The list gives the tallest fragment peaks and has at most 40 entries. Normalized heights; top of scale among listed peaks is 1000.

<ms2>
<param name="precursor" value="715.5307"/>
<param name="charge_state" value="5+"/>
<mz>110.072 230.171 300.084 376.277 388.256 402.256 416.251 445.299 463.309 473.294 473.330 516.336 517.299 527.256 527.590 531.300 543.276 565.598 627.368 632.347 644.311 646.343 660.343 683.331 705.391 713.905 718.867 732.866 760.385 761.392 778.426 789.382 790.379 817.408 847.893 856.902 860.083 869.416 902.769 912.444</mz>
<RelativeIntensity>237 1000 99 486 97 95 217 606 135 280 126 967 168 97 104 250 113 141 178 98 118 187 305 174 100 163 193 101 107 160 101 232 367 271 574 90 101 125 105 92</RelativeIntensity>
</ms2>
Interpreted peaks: no assignments
Proposed sequence: unknown

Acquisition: Derived from Mus musculus. Conditions of this sample: strain: C57BL/6J; material: pancreatic islets.